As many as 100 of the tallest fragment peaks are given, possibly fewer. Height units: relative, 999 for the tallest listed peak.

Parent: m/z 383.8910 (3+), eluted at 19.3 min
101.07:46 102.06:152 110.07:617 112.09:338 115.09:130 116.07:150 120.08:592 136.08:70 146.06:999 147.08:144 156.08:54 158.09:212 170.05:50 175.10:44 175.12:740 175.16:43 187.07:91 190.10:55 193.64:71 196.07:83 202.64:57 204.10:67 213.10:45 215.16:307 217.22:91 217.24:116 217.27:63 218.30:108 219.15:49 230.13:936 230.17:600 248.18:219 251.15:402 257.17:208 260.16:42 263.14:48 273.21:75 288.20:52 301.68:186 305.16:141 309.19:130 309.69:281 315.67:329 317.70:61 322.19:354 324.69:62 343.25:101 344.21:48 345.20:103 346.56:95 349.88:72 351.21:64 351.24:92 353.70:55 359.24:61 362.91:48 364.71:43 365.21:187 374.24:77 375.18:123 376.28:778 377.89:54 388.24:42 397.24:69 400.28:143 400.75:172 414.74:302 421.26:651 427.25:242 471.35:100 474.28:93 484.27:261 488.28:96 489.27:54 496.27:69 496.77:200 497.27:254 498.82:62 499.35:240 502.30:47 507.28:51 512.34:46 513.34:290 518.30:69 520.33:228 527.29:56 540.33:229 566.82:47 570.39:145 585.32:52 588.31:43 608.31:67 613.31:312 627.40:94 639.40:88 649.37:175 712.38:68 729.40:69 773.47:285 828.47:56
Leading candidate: (tmt)-RDEVVFR (99%)
Modifications: a TMT 6/10/11-plex tag on the N-terminus
Intensity explained: 37%
Cleavages seen: 6 of 6
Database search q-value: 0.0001
Precursor neutral mass: 1148.651 Da
Stretches of unproven order: none
Fragment matches: 102.06: immonium E | 112.09: immonium R-NH3 | 120.08: immonium F | 158.09: y1-NH3 | 175.12: y1 | 193.64: b1²⁺ | 230.17: intact tag | 251.15: b2²⁺ | 305.16: y2-NH3 | 315.67: b3²⁺ | 322.19: y2 | 365.21: b4²⁺ | 377.89: precursor-H2O³⁺ | 414.74: b5²⁺ | 421.26: y3 | 484.27: b2-NH3 | 488.28: b6²⁺ | 520.33: y4 | 613.31: b3-NH3 | 649.37: y5 | 712.38: b4-NH3 | 729.40: b4 | 828.47: b5

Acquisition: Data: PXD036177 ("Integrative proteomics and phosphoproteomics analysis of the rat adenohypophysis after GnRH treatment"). Sample species: Rattus norvegicus. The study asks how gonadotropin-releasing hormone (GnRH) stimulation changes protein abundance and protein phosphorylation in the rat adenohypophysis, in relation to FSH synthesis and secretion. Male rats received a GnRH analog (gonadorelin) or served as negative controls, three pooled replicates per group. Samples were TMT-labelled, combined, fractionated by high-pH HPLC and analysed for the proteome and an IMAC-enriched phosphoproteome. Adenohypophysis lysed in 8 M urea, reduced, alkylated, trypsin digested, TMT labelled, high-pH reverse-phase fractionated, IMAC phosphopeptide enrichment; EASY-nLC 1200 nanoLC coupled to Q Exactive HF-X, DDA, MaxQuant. Proteins were subjected to digestion with trypsin. The fragmentation method was HCD.